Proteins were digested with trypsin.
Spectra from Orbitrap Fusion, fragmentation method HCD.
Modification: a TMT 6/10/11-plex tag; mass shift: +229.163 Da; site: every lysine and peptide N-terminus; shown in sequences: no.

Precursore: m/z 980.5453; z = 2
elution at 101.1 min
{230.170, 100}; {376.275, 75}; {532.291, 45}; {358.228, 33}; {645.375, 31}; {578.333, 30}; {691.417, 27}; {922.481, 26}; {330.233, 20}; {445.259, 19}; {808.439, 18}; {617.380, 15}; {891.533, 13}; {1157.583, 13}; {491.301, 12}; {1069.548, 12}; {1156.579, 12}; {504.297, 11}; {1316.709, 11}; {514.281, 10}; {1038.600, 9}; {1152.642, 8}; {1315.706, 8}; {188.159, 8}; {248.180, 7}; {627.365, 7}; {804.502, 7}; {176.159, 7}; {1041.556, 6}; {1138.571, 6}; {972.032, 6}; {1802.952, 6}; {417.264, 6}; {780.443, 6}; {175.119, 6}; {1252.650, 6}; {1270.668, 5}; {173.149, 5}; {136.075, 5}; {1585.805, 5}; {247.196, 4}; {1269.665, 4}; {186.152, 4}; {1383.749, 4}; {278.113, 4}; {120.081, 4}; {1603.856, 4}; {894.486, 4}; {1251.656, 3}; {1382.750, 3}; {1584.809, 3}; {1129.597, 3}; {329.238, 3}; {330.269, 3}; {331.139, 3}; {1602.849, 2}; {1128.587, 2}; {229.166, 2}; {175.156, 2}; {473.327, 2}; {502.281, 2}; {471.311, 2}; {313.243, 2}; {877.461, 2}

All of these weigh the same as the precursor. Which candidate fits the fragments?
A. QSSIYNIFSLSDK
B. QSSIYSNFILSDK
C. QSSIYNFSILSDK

Which one? C, QSSIYNFSILSDK. In terms of matched b and y ions, the counts are 17 for A, 17 for B and 21 for C.

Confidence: 99%
Annotation:
- 120.081: F immonium
- 136.075: Y immonium
- 230.170: cleaved tag
- 278.113: YN internal
- 330.233: a1
- 358.228: b1
- 376.275: y1
- 417.264: a2
- 445.259: b2
- 491.301: y2
- 504.297: a3
- 514.281: b3-H2O
- 532.291: b3
- 578.333: y3
- 617.380: a4
- 627.365: b4-H2O
- 645.375: b4
- 691.417: y4
- 780.443: a5
- 804.502: y5
- 808.439: b5
- 891.533: y6
- 894.486: a6
- 922.481: b6
- 972.032: parent-NH3^2
- 1038.600: y7
- 1041.556: a7
- 1069.548: b7
- 1128.587: a8
- 1129.597: a8 isotope
- 1138.571: b8-H2O
- 1152.642: y8
- 1156.579: b8
- 1157.583: b8 isotope
- 1251.656: b9-H2O
- 1269.665: b9
- 1270.668: b9 isotope
- 1315.706: y9
- 1316.709: y9 isotope
- 1382.750: b10
- 1383.749: b10 isotope
- 1584.809: b12
- 1585.805: b12 isotope
- 1602.849: y12
- 1603.856: y12 isotope